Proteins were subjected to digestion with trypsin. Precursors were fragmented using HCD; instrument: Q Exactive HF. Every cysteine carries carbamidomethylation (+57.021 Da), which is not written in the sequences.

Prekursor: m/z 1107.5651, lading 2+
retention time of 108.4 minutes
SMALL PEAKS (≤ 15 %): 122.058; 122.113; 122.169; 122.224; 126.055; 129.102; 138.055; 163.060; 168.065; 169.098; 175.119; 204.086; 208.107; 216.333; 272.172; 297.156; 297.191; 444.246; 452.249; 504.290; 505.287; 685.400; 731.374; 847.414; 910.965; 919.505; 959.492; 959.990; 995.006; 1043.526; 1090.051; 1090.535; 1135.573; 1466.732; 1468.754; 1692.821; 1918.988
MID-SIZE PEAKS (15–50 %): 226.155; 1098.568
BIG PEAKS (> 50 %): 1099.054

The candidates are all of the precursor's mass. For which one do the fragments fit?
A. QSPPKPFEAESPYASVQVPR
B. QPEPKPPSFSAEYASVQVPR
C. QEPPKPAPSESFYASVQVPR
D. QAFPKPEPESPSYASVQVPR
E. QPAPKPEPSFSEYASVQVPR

E
b and y ions matched to peaks: 5 for A, 6 for B, 6 for C, 5 for D and 12 for E.

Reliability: firm, 99%
Interpreted peaks:
| m/z | ion |
|---|---|
| 175.119 | y1 |
| 272.172 | y2 |
| 685.400 | y6 |
| 919.505 | y8 |
| 1135.573 | y10 |
| 1466.732 | y13 |
| 1692.821 | y15 |
| 910.965 | y16++ |
| 959.492 | y17++ |
| 995.006 | y18++ |
| 1043.526 | y19++ |
| 297.156 | b3 |
| 208.107 | b2-H2O |
| 504.290 | b5-H2O |
| 731.374 | b7-NH3 |
| 1098.568 | precursor-H2O++ |
| 1099.054 | precursor-NH3++ |
| 169.098 | int. PA |
| 226.155 | int. PK |
| 297.191 | int. APK |
| 452.249 | int. PKPE |
| 959.990 | y17++ 13C |